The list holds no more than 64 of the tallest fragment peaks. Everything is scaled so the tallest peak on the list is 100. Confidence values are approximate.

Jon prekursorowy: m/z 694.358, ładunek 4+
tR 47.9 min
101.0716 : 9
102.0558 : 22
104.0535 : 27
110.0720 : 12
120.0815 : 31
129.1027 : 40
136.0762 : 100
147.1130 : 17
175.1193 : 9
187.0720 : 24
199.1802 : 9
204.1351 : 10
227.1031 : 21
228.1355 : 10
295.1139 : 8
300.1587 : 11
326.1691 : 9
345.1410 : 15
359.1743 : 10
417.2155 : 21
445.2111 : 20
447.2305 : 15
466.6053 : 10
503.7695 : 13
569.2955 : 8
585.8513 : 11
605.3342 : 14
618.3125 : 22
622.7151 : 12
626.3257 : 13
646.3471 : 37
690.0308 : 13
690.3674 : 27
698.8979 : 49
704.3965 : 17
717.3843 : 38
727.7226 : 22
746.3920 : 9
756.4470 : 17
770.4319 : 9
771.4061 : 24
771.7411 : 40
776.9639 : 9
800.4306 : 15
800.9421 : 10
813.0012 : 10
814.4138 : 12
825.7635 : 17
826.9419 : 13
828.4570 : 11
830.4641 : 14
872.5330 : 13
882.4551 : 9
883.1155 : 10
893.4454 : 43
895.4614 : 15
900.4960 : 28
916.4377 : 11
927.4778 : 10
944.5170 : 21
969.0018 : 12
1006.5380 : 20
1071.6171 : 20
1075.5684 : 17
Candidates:
1) EGLYMIMHFNAAPEVAQELDRVLK	0.99
Modifications: none
Monoisotopic mass: 2773.3931 Da
Cleavages seen: 14 of 23
From protein: Small ribosomal subunit protein bS6 (rpsF, A0A1M6D3X8)
Residues: 57-80
Order taken from the database: N10-A12, P13-E14, A16-Q17, E18-L23
Fragment assignments: 101.0716 -> immonium Q | 102.0558 -> a1 | 104.0535 -> immonium M | 110.0720 -> immonium H | 120.0815 -> immonium F | 129.1027 -> y1-H2O | 136.0762 -> immonium Y | 147.1130 -> y1 | 187.0720 -> b2 | 227.1031 -> internal PE | 295.1139 -> internal YM | 300.1587 -> b3 | 445.2111 -> b4-H2O | 585.8513 -> y10++ | 646.3471 -> y17+++ | 690.0308 -> y18+++ | 690.3674 -> y12-NH3++ | 698.8979 -> y12++ | 727.7226 -> y19+++ | 771.4061 -> y20+++ | 771.7411 -> y20+++ iso1 | 825.7635 -> y21+++ | 826.9419 -> y15++ | 872.5330 -> y7 | 882.4551 -> y23+++ | 900.4960 -> y16++ | 969.0018 -> y17++ | 1071.6171 -> y9
Probably co-isolated: RPEPNVAEIMNIVGDIEGK, charge 3, m/z 694.36; its peaks: 204.1351 -> y2 | 618.3125 -> y6 | 717.3843 -> y7 | 830.4641 -> y8 | 1006.5380 -> b9

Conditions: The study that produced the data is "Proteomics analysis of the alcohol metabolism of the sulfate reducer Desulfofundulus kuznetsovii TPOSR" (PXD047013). The origin of the sample is Desulfofundulus sp. TPOSR. Peptides were generated by digestion with trypsin. Spectra were recorded on Orbitrap Exploris 480 using HCD fragmentation.